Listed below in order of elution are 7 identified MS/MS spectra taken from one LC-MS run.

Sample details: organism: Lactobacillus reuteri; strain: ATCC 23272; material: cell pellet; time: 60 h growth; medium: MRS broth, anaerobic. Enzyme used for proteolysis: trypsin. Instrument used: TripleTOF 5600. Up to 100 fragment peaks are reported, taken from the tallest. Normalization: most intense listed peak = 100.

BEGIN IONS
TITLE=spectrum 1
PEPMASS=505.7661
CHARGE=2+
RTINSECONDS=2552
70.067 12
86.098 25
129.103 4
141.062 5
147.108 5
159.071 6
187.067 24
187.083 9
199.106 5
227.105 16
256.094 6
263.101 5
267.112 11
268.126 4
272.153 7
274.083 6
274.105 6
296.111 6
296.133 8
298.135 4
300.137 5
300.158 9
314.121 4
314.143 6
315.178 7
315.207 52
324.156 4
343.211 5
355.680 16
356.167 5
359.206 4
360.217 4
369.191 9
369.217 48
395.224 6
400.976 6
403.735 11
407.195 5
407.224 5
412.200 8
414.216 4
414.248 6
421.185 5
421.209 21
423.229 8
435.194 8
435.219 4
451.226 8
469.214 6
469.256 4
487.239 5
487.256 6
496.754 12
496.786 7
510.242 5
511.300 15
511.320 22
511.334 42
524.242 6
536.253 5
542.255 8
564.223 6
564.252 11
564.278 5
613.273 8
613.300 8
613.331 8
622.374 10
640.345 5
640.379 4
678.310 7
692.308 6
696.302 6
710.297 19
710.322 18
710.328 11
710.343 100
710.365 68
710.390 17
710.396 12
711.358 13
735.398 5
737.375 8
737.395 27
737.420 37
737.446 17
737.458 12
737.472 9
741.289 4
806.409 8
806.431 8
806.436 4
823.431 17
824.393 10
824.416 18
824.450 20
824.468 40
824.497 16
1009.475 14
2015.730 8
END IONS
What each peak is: 147.108 y_1 +K | 315.207 y_3 +PA | 511.320 y_5 +PV | 640.379 y_6 +E | 737.420 y_7 +P | 369.217 y_7^2+ | 824.450 y_8 +S | 187.067 b_2 +GE | 274.105 b_3 +S | 696.302 b_7 | 129.103 y_1-H2O | 622.374 y_6-H2O | 360.217 y_7-H2O^2+ | 806.436 y_8-H2O | 403.735 y_8-H2O^2+ | 256.094 b_3-H2O | 678.310 b_7-H2O | 159.071 a_2 | 496.754 p-H2O^2+ | 324.156 int. PEP | 423.229 int. PEPV | 70.067 Imm-P
Plausible peptides:
* GESPEPVPAK - 0.99

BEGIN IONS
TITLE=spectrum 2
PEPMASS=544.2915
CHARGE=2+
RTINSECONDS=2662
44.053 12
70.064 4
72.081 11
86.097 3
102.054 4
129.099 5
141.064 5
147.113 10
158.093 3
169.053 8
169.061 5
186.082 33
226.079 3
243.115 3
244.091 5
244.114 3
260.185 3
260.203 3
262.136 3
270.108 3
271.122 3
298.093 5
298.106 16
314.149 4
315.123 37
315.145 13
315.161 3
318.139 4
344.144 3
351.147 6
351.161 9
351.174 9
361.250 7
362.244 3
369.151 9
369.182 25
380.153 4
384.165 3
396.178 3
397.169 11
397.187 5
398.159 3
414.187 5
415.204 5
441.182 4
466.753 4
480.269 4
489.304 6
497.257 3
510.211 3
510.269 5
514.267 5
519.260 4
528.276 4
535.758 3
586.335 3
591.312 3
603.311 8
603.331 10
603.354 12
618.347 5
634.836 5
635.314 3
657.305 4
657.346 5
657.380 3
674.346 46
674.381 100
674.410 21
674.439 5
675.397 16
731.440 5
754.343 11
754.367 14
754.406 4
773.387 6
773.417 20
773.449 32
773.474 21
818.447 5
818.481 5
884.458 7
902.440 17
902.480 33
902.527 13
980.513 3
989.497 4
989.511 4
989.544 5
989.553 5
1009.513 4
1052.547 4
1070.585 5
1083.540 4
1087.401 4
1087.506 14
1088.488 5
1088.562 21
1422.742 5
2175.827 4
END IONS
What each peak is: 147.113 y_1 +K | 260.203 y_2 +L | 361.250 y_3 +T | 489.304 y_4 +Q | 603.354 y_5 +N | 674.381 y_6 +A | 773.449 y_7 +V | 902.480 y_8 +E | 186.082 b_2 +AN | 315.123 b_3 +E | 414.187 b_4 +V | 129.099 y_1-H2O | 586.335 y_5-NH3 | 657.346 y_6-NH3 | 884.458 y_8-H2O | 169.061 b_2-NH3 | 298.106 b_3-NH3 | 396.178 b_4-H2O | 397.169 b_4-NH3 | 158.093 a_2 | 535.758 p-NH3^2+ | 314.149 int. ANQ | 72.081 Imm-V | 86.097 Imm-L/I | 102.054 Imm-E
Plausible peptides:
* ANEVANQTLK - 0.99

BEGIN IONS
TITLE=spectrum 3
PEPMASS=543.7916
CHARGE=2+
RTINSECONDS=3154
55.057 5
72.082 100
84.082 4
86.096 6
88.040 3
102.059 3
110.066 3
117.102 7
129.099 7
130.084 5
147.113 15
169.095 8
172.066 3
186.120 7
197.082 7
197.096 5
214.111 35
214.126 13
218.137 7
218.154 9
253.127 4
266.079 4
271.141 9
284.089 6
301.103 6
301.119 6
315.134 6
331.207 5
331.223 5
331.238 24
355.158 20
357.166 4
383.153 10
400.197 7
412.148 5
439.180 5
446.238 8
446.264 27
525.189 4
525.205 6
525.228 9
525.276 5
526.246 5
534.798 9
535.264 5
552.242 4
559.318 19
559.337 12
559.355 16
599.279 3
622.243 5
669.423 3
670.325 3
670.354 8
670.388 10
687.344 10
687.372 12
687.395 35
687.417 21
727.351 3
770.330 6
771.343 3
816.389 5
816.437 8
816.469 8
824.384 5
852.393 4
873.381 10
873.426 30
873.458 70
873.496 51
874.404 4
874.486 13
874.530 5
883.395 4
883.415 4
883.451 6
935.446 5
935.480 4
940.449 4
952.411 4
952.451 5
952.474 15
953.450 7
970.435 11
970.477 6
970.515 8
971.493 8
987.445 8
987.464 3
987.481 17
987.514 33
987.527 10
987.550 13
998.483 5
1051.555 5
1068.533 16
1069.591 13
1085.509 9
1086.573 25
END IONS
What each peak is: 147.113 y_1 +K | 218.154 y_2 +A | 331.238 y_3 +L | 446.264 y_4 +D | 559.337 y_5 +L | 687.395 y_6 +Q | 816.437 y_7 +E | 873.458 y_8 +G | 987.514 y_9 +N | 214.126 b_2 +VN | 271.141 b_3 +G | 400.197 b_4 +E | 940.449 b_9 | 129.099 y_1-H2O | 130.084 y_1-NH3 | 670.388 y_6-NH3 | 970.477 y_9-NH3 | 197.096 b_2-NH3 | 253.127 b_3-H2O | 383.153 b_4-NH3 | 852.393 b_8-NH3 | 186.120 a_2 | 534.798 p-H2O^2+ | 535.264 p-NH3^2+ | 1086.573 p | 301.119 int. NGE | 315.134 int. GEQ | 72.082 Imm-V | 84.082 Imm-K-NH3 | 86.096 Imm-L/I | 88.040 Imm-D
Plausible peptides:
* VNGEQLDLAK - 0.99

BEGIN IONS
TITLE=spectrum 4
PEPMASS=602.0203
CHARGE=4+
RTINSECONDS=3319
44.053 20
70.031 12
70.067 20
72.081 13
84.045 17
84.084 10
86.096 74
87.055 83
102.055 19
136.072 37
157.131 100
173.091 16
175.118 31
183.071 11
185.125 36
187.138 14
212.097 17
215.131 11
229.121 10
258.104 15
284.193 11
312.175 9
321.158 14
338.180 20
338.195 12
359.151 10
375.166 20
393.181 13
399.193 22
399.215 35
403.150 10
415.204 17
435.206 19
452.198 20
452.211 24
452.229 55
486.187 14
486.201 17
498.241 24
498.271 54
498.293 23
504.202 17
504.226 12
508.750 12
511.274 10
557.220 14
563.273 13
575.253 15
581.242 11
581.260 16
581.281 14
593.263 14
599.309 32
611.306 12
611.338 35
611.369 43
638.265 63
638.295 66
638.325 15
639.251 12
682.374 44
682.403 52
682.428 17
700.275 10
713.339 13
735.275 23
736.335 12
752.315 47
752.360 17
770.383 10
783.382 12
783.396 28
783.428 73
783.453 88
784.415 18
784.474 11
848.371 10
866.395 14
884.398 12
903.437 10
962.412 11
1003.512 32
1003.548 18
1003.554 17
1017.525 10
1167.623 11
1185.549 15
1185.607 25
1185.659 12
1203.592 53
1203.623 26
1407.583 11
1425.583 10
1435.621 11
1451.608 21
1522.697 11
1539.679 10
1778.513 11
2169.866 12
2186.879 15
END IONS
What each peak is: 175.118 y_1 +R | 338.180 y_2 +Y | 452.229 y_3 +N | 581.260 y_4 +E | 638.295 y_5 +G | 752.315 y_6 +N | 866.395 y_7 +N | 185.125 b_2 +AL | 599.309 b_5 +EER | 713.339 b_12^2+ | 1539.679 b_13 +N | 770.383 b_13^2+ | 884.398 b_15^2+ +NN | 321.158 y_2-NH3 | 435.206 y_3-NH3 | 563.273 y_4-H2O | 848.371 y_7-H2O | 962.412 y_8-H2O | 1522.697 b_13-NH3 | 157.131 a_2 | 70.067 Imm-P | 84.045 Imm-E-H2O | 86.096 Imm-L/I | 87.055 Imm-N | 102.055 Imm-E
Plausible peptides:
* ALEERPKEDENNNNNGENYR - 0.99
Another precursor seems to contribute: EAGYTAIVSHR (2+, m/z 602.30): 258.104 b_3 | 312.175 y_2 | 498.271 y_4 | 682.403 y_6 | 783.453 y_7

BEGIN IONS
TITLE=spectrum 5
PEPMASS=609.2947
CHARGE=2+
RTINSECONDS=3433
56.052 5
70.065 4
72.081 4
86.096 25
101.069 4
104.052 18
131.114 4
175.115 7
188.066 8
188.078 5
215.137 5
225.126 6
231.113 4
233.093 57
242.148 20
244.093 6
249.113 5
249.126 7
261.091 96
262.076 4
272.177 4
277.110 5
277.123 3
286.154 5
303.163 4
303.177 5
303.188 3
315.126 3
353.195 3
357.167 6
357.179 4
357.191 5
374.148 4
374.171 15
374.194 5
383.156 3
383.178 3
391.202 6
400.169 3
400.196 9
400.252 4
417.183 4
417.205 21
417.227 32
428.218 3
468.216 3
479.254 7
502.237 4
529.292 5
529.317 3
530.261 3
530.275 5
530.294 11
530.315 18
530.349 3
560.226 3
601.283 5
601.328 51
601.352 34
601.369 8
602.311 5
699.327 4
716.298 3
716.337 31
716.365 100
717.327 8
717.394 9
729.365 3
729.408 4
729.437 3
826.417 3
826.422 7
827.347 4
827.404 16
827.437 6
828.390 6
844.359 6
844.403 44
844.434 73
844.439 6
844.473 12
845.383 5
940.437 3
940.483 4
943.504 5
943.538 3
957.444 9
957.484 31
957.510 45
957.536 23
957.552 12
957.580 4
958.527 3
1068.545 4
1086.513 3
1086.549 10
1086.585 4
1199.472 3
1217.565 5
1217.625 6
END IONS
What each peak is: 175.115 y_1 +R | 303.177 y_2 +Q | 417.227 y_3 +N | 530.315 y_4 +I | 601.352 y_5 +A | 716.365 y_6 +D | 844.434 y_7 +Q | 957.510 y_8 +L | 479.254 y_8^2+ | 1086.549 y_9 +E | 261.091 b_2 +ME | 374.171 b_3 +L | 502.237 b_4 +Q | 286.154 y_2-NH3 | 400.196 y_3-NH3 | 699.327 y_6-NH3 | 826.417 y_7-H2O | 827.404 y_7-NH3 | 940.483 y_8-NH3 | 1068.545 y_9-H2O | 233.093 a_2 | 242.148 int. LQ | 244.093 int. QD | 315.126 int. QDA | 357.179 int. LQD | 428.218 int. LQDA | 86.096 Imm-L/I | 101.069 Imm-Q | 104.052 Imm-M
Plausible peptides:
* MELQDAINQR - 0.99

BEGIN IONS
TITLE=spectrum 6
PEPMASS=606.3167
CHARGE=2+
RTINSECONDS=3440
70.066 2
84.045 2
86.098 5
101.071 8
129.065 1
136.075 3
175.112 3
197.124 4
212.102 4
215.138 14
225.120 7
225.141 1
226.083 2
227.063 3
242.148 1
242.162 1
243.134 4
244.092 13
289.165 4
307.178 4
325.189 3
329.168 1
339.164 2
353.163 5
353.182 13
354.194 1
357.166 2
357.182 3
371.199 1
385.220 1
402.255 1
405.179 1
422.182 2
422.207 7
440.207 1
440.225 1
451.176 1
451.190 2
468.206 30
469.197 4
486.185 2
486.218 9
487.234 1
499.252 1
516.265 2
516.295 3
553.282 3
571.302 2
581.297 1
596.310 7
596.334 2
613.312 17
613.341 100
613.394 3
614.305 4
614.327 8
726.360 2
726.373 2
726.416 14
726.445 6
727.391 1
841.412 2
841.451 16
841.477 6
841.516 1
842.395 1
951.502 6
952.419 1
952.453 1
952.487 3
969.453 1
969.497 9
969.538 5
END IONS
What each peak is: 289.165 y_2 +NR | 402.255 y_3 +I | 516.295 y_4 +N | 613.341 y_5 +P | 307.178 y_5^2+ | 726.416 y_6 +I | 841.451 y_7 +D | 969.497 y_8 +Q | 243.134 b_2 +EL | 371.199 b_3 +Q | 486.218 b_4 +D | 385.220 y_3-NH3 | 499.252 y_4-NH3 | 596.310 y_5-NH3 | 951.502 y_8-H2O | 952.487 y_8-NH3 | 225.120 b_2-H2O | 353.182 b_3-H2O | 468.206 b_4-H2O | 469.197 b_4-NH3 | 581.297 b_5-H2O | 215.138 a_2 | 212.102 int. PN | 242.148 int. LQ | 244.092 int. QD | 325.189 int. IPN | 357.182 int. LQD | 440.207 int. DIPN | 70.066 Imm-P | 84.045 Imm-E-H2O | 86.098 Imm-L/I | 101.071 Imm-Q
Plausible peptides:
* ELQDIPNINR - 0.99

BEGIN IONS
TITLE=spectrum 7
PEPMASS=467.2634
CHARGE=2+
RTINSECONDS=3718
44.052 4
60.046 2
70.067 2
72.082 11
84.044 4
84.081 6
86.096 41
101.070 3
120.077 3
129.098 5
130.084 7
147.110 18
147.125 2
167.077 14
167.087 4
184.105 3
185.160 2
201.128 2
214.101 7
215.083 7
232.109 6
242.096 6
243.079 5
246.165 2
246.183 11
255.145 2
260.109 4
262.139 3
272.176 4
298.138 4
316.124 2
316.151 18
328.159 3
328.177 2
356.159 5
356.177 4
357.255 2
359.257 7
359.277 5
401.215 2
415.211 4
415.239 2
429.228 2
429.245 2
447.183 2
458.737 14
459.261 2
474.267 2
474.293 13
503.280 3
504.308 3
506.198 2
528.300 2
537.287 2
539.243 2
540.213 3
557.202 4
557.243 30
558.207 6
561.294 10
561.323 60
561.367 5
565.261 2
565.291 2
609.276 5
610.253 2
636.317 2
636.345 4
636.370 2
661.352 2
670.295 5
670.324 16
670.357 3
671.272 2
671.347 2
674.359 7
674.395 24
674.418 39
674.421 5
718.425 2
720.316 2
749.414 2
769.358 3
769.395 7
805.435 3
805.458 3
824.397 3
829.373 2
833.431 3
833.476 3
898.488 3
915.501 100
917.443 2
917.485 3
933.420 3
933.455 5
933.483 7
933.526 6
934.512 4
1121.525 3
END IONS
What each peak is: 147.110 y_1 +K | 246.183 y_2 +V | 359.257 y_3 +L | 474.293 y_4 +D | 561.323 y_5 +S | 674.418 y_6 +L | 805.458 y_7 +M | 260.109 b_2 +QM | 130.084 y_1-NH3 | 242.096 b_2-H2O | 243.079 b_2-NH3 | 356.159 b_3-NH3 | 557.243 b_5-H2O | 558.207 b_5-NH3 | 670.324 b_6-H2O | 769.395 b_7-H2O | 101.070 a_1 | 232.109 a_2 | 458.737 p-NH3^2+ | 201.128 int. LS | 298.138 int. LSD-H2O | 316.151 int. LSD | 60.046 Imm-S | 72.082 Imm-V | 84.044 Imm-Q-NH3 | 84.081 Imm-K-NH3 | 86.096 Imm-L/I
Plausible peptides:
* QMLSDLVK - 0.99